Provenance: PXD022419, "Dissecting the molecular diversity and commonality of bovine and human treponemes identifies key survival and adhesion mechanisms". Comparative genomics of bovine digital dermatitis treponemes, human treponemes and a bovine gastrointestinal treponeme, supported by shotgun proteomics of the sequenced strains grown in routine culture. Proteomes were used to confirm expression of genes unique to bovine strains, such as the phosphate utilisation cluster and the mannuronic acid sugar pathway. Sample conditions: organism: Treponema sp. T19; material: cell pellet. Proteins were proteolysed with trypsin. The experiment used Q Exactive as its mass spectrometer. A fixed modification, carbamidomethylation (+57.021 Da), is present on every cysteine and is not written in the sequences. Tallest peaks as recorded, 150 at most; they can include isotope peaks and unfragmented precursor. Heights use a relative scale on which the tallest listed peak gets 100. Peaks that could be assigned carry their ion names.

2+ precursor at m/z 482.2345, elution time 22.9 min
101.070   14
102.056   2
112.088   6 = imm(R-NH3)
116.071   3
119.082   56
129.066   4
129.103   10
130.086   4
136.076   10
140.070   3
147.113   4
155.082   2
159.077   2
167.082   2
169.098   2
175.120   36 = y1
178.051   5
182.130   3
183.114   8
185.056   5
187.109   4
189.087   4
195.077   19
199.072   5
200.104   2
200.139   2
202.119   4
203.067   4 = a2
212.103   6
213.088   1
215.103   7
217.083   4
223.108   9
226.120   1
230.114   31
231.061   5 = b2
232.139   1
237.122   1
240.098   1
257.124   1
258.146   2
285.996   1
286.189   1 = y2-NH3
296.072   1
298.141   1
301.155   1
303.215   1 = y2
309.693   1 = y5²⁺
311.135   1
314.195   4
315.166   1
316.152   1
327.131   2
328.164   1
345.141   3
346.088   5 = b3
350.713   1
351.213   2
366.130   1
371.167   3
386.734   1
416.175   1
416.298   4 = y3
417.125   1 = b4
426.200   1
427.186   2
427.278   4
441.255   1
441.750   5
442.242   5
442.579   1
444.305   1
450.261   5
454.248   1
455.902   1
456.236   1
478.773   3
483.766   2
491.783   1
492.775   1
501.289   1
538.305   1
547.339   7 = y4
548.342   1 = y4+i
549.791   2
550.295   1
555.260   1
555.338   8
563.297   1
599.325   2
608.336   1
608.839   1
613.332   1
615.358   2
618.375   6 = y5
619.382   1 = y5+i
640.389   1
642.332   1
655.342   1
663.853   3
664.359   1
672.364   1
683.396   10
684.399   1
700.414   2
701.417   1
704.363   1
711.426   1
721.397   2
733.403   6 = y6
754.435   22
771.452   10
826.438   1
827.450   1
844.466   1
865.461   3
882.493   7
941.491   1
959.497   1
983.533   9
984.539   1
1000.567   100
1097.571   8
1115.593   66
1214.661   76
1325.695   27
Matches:
  DDDAMLKR 0.90
Calculated mass: 962.4491 Da | Error: +5.5 ppm | Matched intensity: 11% | Cleavages seen: 6 of 7 | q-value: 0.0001 | Protein match: Large ribosomal subunit protein uL4 (rplD, A0AA87NSG3) | Observed mass: 962.454 Da | Order not fixed by the main ion series: none